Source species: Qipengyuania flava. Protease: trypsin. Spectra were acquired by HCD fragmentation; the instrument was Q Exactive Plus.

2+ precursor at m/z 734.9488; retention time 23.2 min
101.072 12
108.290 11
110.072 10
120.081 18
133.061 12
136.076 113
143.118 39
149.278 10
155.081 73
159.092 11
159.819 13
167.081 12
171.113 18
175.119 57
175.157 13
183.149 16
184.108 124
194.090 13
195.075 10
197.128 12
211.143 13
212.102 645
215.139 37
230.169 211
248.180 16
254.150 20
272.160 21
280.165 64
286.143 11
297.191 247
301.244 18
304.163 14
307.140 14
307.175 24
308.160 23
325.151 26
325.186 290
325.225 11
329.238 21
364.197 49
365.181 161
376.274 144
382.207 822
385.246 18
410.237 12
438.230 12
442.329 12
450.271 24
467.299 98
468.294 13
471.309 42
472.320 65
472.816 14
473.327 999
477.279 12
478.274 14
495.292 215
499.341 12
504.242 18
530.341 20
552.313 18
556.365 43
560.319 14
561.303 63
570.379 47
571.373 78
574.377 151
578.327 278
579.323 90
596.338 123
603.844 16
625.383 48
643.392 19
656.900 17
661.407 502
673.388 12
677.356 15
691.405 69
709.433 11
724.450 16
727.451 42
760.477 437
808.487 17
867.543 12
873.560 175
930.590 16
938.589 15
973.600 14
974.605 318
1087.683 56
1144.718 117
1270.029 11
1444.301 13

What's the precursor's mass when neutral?
The expression (m/z − 1.00728) × 2 evaluates to 1467.883 Da.

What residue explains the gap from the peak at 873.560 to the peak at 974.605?
It works out to 101.045, which fits threonine (T) (residue mass 101.048).

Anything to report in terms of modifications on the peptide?
Yes, it bears a TMT 6/10/11-plex tag on the N-terminus and a TMT 6/10/11-plex tag on K10.

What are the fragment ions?
376.274 [y1 +K(tmt)]; 661.407 [y4 +IDG]; 760.477 [y5 +V]; 873.560 [y6 +L]; 974.605 [y7 +T]; 495.292 [b3 +(tmt)-AGH]; 596.338 [b4 +T]; 709.433 [b5 +L]; 808.487 [b6 +V]; 643.392 [y4-H2O]; 477.279 [b3-H2O]; 578.327 [b4-H2O]; 691.405 [b5-H2O]; 467.299 [a3]; 110.072 [imm H]; 230.169 [intact tag]

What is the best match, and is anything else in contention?
(tmt)-AGHTLVIDGK(tmt)
Reliability: 95%

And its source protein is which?
Adenylosuccinate synthetase (purA, A0A222EXI6), residues 39 to 48.